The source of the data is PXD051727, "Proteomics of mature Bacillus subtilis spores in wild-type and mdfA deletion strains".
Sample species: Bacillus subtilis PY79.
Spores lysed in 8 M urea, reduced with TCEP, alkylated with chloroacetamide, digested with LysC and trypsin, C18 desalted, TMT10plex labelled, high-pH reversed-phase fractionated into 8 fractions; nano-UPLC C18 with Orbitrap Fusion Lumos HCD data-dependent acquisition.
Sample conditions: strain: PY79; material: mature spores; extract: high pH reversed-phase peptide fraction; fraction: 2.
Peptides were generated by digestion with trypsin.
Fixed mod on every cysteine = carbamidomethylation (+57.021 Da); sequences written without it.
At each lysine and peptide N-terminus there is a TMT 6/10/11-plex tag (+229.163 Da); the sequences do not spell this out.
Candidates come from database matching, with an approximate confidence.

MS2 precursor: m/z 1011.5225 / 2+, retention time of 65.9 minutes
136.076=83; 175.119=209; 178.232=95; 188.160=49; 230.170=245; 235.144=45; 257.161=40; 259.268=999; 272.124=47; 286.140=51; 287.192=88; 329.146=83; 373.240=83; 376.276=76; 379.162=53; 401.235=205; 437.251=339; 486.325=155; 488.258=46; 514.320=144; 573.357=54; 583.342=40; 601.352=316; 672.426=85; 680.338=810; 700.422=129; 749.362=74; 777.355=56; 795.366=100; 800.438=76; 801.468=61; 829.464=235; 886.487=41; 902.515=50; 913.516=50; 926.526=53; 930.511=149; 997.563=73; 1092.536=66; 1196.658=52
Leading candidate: GNLSVETPLSN(+0.98)AGDYVR
Certainty: 99%
Source protein: Uncharacterized protein YcgI (ycgI, O31473)
Protein positions: 148-164
Order taken from the database: P8-S10, A12-D14, Y15-V16
Marked peaks: 136.076 -> Y immonium; 175.119 -> y1+; 230.170 -> intact tag; 257.161 -> y2-NH3+; 287.192 -> b1+; 373.240 -> a2+; 401.235 -> b2+; 437.251 -> y3+; 486.325 -> a3+; 514.320 -> b3+; 573.357 -> a4+; 583.342 -> b4-H2O+; 601.352 -> b4+; 672.426 -> a5+; 680.338 -> y6+; 700.422 -> b5+; 777.355 -> y7-H2O+; 795.366 -> y7+; 801.468 -> a6+; 829.464 -> b6+; 902.515 -> a7+; 930.511 -> b7+; 1092.536 -> y10+